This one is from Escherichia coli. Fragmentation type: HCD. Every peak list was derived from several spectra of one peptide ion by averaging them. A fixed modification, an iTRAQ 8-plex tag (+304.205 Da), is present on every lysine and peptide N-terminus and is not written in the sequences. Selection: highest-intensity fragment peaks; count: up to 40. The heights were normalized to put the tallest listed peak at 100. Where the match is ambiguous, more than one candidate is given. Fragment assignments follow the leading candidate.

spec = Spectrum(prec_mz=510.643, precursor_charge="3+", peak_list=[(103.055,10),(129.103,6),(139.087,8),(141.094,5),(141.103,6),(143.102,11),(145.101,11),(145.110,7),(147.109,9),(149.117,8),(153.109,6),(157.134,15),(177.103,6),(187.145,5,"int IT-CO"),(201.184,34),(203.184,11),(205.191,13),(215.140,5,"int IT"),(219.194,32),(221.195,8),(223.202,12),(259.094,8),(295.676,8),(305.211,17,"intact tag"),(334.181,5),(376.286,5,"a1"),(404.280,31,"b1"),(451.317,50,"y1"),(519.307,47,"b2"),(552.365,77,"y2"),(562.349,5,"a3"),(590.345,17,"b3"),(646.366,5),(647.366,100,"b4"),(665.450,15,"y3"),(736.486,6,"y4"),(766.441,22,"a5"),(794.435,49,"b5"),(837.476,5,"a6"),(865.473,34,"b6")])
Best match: VDAGFAITK
Estimated confidence: 99%
Competing matches: none
Modifications: only the fixed ones; Molecular formula: C56[13C]14H116N16[15N]2O19; Calculated mass: 1528.9075 Da; Intensity explained: 67%; Protein: Peroxiredoxin OsmC (osmC, P0C0L2); Species: Escherichia coli; Order taken from the database: none